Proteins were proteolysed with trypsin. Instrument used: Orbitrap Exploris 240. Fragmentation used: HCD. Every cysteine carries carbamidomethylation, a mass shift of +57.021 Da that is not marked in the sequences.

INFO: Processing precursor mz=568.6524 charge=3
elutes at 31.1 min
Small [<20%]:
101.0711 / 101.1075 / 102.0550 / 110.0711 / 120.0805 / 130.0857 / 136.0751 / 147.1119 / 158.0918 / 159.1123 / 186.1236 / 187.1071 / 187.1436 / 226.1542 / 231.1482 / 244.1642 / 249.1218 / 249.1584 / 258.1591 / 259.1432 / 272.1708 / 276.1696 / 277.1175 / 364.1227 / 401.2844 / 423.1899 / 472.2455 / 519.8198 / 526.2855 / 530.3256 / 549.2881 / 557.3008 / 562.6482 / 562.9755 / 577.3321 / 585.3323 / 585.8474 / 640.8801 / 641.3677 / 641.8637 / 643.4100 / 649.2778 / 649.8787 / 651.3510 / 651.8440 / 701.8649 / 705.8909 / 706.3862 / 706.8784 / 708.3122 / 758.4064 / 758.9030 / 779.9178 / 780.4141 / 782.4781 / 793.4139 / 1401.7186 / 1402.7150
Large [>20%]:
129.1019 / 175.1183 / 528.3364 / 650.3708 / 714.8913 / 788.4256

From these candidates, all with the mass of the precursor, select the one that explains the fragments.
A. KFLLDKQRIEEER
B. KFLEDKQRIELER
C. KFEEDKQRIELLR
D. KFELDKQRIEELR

Candidate C.

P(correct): 99%
Explained peaks: y(1) = 175.1183 | y(3) = 401.2844 | y(4) = 530.3256 | y(5) = 643.4100 | y(8)++ = 528.3364 | y(9)++ = 585.8474 | y(10)++ = 650.3708 | y(11)++ = 714.8913 | y(12)++ = 788.4256 | b(2) = 276.1696 | b(5) = 649.2778 | y(1)-NH3 = 158.0918 | y(6)-NH3 = 782.4781 | y(8)-NH3++ = 519.8198 | y(9)-NH3++ = 577.3321 | y(10)-H2O++ = 641.3677 | y(11)-H2O++ = 705.8909 | y(12)-NH3++ = 779.9178 | b(2)-H2O = 258.1591 | b(2)-NH3 = 259.1432 | a(1) = 101.1075 | precursor-H2O+++ = 562.6482 | precursor-NH3+++ = 562.9755 | internal FE-CO = 249.1218 | internal FE = 277.1175 | Imm-Q = 101.0711 | Imm-E = 102.0550 | Imm-F = 120.0805 | y(10)-H2O++ isotope = 641.8637 | y(11)-H2O++ isotope = 706.3862 | y(12)-NH3++ isotope = 780.4141